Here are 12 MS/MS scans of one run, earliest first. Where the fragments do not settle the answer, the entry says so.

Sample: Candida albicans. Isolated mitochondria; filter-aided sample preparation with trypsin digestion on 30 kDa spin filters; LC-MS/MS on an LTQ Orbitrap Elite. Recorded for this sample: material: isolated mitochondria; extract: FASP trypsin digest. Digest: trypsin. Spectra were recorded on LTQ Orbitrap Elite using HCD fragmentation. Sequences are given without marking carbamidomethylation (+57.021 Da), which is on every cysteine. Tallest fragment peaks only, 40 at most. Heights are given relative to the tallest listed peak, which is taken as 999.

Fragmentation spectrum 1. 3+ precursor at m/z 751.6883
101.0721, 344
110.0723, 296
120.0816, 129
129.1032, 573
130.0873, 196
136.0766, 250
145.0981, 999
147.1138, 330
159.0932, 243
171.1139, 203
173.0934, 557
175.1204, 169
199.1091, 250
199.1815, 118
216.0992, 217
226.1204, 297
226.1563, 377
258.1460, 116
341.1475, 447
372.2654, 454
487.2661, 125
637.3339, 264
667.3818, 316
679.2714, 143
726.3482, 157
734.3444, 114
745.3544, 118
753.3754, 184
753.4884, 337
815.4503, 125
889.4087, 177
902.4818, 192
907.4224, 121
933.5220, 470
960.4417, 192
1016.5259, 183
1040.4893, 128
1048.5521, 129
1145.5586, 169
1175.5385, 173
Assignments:
147.11 → y1
372.27 → y3
815.45 → y6
902.48 → y7
1016.53 → y8
1145.56 → y9
1040.49 → y17(2+)
173.09 → b2
129.10 → y1-H2O
130.09 → y1-NH3
145.10 → a2
745.35 → parent-H2O(3+)
216.10 → internal-TN
226.12 → internal-QP
226.16 → internal-PK
101.07 → immonium Q
110.07 → immonium H
120.08 → immonium F
136.08 → immonium Y
159.09 → immonium W
Peptide matches:
1) TASYGHFTNQENSWEQPKK as its M+1 isotope, 0.90

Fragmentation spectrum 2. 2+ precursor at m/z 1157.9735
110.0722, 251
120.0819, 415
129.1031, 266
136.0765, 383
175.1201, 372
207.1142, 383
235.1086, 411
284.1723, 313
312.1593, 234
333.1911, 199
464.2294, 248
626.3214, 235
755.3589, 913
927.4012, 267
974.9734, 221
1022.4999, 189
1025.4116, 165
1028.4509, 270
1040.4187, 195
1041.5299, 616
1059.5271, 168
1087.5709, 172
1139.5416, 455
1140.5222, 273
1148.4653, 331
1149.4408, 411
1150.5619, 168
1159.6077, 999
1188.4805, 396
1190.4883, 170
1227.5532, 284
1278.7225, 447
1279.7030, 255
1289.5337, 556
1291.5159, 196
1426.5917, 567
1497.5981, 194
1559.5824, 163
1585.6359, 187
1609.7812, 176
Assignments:
175.12 → y1
333.19 → y3
464.23 → y4
755.36 → y7
927.40 → y9
1028.45 → y10
1188.48 → y11
1289.53 → y12
1426.59 → y13
1497.60 → y14
1040.42 → y19(2+)
235.11 → b2
1025.41 → b9
1559.58 → b14
207.11 → a2
1148.47 → parent-H2O(2+)
110.07 → immonium H
120.08 → immonium F
136.08 → immonium Y
Peptide matches:
1) AYFSCTSAHTCTGDGYAMASR as its M+1 isotope, 0.99

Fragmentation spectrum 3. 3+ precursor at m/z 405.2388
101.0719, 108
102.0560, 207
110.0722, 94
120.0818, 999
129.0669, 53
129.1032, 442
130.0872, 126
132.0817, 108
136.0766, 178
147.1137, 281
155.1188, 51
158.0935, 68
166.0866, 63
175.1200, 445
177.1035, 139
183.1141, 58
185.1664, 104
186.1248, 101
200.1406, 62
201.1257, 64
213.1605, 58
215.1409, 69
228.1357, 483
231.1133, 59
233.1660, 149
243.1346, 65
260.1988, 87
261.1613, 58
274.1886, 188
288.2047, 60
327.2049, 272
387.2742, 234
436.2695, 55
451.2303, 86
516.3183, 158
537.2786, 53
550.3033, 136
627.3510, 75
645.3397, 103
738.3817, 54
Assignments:
175.12 → y1
274.19 → y2
387.27 → y3
516.32 → y4
228.14 → b2
327.20 → b3
158.09 → y1-NH3
627.35 → y5-NH3
200.14 → a2
101.07 → immonium Q
102.06 → immonium E
Peptide matches:
1) INVLEQELVR as its M+1 isotope, 0.99

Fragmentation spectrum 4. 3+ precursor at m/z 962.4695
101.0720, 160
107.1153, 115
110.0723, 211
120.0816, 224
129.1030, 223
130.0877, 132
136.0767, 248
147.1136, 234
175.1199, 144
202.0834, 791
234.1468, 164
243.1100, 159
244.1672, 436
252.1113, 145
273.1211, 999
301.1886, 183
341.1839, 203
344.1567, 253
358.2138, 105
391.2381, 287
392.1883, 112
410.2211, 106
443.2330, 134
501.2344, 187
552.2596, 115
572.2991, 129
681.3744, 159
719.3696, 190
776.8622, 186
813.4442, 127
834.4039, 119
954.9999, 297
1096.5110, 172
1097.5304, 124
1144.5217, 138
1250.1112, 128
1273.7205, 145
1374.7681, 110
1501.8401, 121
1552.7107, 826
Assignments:
147.11 → y1
234.15 → y2
1096.51 → y9
1552.71 → y13
776.86 → y13(2+)
1250.11 → y21(2+)
202.08 → b2
273.12 → b3
501.23 → b5
129.10 → y1-H2O
130.09 → y1-NH3
243.11 → internal-NQ
344.16 → internal-TNQ
101.07 → immonium Q
136.08 → immonium Y
Peptide matches:
1) SNAIDLYVTNQIPTEEPEKSEYESK as its M+1 isotope, 0.90

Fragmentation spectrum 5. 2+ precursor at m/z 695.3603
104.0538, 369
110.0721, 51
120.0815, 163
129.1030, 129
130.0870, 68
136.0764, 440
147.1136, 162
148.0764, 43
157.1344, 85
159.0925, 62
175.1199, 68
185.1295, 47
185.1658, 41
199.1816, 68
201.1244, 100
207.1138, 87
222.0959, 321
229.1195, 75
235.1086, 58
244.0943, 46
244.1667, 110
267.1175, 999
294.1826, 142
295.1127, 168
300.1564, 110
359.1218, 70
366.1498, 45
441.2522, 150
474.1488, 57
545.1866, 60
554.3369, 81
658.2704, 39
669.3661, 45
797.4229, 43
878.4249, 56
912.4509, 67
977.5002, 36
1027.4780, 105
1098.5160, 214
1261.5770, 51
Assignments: none
Peptide matches: unidentified

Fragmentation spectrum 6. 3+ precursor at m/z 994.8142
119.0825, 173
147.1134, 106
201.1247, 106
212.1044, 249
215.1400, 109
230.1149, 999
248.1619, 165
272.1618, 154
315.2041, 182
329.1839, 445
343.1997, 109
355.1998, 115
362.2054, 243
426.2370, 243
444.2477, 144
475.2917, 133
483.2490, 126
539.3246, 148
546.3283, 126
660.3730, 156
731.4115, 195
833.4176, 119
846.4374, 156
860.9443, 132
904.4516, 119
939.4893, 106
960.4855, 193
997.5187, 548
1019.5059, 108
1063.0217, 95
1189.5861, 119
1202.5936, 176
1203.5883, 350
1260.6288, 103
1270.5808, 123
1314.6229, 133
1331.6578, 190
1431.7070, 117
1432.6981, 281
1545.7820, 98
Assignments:
483.25 → y4
833.42 → y8
904.45 → y9
1189.59 → y12
1260.63 → y13
1331.66 → y14
1019.51 → y20(2+)
1063.02 → y21(2+)
1270.58 → y25(2+)
230.11 → b2
329.18 → b3
212.10 → b2-H2O
Peptide matches:
1) TQVIADNDSPFEGLYAAGEVAGGVHGHNR as its M+1 isotope, 0.90

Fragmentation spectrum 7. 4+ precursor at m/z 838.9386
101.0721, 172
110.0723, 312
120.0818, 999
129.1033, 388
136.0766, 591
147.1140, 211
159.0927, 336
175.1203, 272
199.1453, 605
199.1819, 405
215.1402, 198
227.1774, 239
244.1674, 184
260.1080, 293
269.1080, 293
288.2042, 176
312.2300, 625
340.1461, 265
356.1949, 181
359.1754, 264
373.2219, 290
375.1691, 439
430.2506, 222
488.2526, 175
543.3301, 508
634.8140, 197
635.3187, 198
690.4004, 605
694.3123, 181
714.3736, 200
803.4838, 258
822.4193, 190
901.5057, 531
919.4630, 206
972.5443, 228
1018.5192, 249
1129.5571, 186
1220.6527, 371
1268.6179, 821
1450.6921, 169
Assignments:
175.12 → y1
373.22 → y3
543.33 → y5
690.40 → y6
803.48 → y7
714.37 → y12(2+)
269.11 → b2
340.15 → b3
356.19 → y3-NH3
1018.52 → b19-NH3(2+)
101.07 → immonium Q
110.07 → immonium H
120.08 → immonium F
136.08 → immonium Y
Peptide matches:
1) MHAPAKPDIPIATHETLTQYDAFLFGIPTR as its M+1 isotope, 0.85

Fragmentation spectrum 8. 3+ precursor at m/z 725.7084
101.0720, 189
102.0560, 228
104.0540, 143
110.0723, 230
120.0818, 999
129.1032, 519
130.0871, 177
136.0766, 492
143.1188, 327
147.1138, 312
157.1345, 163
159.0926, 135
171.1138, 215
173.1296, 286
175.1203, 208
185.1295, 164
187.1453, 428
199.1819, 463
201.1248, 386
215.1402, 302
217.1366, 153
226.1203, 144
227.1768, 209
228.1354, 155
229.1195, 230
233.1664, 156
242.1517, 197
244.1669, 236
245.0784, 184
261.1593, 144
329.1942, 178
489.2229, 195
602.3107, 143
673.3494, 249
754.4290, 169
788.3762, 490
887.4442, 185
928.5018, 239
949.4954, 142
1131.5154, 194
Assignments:
175.12 → y1
329.19 → y3
489.22 → y4
602.31 → y5
673.35 → y6
788.38 → y7
887.44 → y8
1131.52 → y10
226.12 → b4-H2O(2+)
102.06 → a1
120.08 → immonium F
Peptide matches:
1) ENKPSIIFIDEVDALCGPR as its M+2 isotope, 0.80
2) EN(deam)KPSIIFIDEVDALCGPR as its M+1 isotope, 0.10

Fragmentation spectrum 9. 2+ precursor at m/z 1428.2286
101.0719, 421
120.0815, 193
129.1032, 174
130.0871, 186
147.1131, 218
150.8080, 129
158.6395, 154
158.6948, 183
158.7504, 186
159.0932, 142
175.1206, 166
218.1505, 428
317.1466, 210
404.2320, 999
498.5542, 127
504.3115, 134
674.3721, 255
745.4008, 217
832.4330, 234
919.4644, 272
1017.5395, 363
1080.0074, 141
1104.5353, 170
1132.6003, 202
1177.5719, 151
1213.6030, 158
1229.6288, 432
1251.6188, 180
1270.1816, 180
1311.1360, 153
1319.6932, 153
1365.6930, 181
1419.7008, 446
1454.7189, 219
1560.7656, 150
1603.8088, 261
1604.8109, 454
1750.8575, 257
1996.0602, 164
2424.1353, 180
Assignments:
147.11 → y1
218.15 → y2
404.23 → y3
674.37 → y6
745.40 → y7
832.43 → y8
919.46 → y9
1104.54 → y11
1251.62 → y12
317.15 → b3
1017.54 → b9
1229.63 → b11
1603.81 → b14
129.10 → y1-H2O
130.09 → y1-NH3
101.07 → immonium Q
120.08 → immonium F
159.09 → immonium W
1604.81 → b14 13C
Peptide matches:
1) TSQIGNLFRPDNFIFGQSSAGNVWAK as its M+1 isotope, 0.65
2) TSQIGNLFRPDN(deam)FIFGQSSAGNVWAK, 0.20

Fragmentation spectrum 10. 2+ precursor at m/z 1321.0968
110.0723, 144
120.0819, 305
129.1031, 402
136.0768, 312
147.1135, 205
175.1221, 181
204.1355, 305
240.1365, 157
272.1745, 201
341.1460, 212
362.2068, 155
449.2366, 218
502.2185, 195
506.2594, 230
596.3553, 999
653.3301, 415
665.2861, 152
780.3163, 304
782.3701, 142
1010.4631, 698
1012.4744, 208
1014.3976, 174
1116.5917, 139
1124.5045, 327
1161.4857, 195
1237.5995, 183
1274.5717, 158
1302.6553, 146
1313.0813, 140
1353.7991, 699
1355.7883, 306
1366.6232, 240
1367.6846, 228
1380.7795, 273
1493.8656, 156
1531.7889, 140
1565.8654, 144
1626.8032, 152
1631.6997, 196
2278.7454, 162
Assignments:
147.11 → y1
204.14 → y2
362.21 → y4
449.24 → y5
506.26 → y6
653.33 → y7
782.37 → y8
1010.46 → y10
1124.50 → y11
1237.60 → y12
1366.62 → y13
1626.80 → y15
502.22 → b4
665.29 → b5
780.32 → b6
1014.40 → b8
1161.49 → b9
1274.57 → b10
129.10 → y1-H2O
240.14 → b2-H2O
120.08 → immonium F
136.08 → immonium Y
Peptide matches:
1) KEEDYDSFFLEINPMEFGSSAGK as its M+1 isotope, 0.99

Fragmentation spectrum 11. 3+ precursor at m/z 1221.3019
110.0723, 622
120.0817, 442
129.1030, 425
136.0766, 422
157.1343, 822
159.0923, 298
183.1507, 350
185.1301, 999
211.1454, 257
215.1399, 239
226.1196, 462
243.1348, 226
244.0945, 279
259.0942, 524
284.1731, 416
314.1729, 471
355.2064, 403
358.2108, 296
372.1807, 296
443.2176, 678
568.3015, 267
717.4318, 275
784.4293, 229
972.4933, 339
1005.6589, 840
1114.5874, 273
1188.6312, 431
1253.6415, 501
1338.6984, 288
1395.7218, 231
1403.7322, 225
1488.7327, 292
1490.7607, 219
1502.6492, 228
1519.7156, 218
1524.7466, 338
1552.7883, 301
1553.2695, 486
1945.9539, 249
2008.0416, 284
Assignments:
284.17 → y2
355.21 → y3
1005.66 → y9
1114.59 → y20(2+)
1253.64 → y22(2+)
1338.70 → y24(2+)
1488.73 → y27(2+)
1552.79 → y29(2+)
185.13 → b2
314.17 → b3
443.22 → b4
129.10 → y1-H2O
157.13 → a2
183.15 → internal-LP-CO
211.15 → internal-LP
215.14 → internal-LT
243.13 → internal-LE
244.09 → internal-DQ
259.09 → internal-EE
372.18 → internal-LEE
110.07 → immonium H
120.08 → immonium F
136.08 → immonium Y
Peptide matches:
1) ALEELGAGDQGIMFGYATDETDEKLPLTILLAHK as its M+2 isotope, 0.90

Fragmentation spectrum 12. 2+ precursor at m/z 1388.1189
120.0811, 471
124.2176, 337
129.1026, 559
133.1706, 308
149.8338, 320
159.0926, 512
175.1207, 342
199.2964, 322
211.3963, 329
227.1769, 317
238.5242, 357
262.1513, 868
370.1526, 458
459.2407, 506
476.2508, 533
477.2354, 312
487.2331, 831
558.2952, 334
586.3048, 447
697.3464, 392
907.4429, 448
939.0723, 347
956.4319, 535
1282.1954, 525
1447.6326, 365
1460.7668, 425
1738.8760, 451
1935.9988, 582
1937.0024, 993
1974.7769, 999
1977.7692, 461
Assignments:
175.12 → y1
262.15 → y2
476.25 → y4
956.43 → y8
487.23 → b5
586.30 → b6
370.15 → b4-H2O
459.24 → a5
159.09 → immonium W
Peptide matches:
1) GGSWVVVDPTINSDMMEMYADVDSR as its M+1 isotope, 0.90